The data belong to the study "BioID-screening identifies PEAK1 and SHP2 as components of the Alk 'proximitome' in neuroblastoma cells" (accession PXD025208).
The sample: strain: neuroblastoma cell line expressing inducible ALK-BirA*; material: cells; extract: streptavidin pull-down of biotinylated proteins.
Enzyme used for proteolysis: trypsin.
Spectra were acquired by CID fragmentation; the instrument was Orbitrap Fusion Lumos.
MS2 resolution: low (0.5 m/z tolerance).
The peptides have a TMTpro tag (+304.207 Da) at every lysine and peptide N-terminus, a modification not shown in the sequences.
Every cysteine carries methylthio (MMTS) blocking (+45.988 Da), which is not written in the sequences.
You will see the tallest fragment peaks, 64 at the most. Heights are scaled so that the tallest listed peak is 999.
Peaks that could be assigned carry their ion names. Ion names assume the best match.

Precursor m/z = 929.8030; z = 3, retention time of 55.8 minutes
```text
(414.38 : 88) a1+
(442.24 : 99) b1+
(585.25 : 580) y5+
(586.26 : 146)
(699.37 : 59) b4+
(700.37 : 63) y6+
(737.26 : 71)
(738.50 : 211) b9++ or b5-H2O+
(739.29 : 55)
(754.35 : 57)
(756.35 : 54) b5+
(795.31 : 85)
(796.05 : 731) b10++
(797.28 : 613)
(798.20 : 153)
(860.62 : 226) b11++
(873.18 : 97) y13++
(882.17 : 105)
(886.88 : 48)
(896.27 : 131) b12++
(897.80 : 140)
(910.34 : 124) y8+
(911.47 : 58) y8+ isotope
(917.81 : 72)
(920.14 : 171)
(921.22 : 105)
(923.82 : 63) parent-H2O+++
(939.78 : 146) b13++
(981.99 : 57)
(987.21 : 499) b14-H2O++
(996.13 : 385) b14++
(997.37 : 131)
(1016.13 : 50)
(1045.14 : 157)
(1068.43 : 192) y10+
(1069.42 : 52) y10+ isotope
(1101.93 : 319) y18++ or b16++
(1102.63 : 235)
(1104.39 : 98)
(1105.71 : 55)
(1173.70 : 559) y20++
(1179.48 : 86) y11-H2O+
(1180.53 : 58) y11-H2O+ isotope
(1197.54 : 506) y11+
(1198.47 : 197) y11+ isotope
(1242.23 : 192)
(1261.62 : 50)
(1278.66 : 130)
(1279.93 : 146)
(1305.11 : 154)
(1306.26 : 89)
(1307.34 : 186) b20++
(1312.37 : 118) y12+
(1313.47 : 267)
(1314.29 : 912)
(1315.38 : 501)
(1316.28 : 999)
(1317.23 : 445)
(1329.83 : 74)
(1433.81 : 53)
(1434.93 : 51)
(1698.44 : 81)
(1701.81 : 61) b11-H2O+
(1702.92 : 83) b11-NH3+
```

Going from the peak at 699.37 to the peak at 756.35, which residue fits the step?
Observed 56.98, residue mass 57.02, matched to glycine (G).

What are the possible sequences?
HGSLGSSIKDEASLPDCSSSR
Match confidence: very strong
Next best: n/a

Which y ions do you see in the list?
y5, y6, y8, y10, y11, y12, y13 and y20.

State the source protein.
Myocardin-related transcription factor B (MRTFB, Q9ULH7), residues 620 to 640.

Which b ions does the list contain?
b1, b4, b5, b10, b11, b12, b13, b14 and b20.

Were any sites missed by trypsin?
1 left uncut: after K9.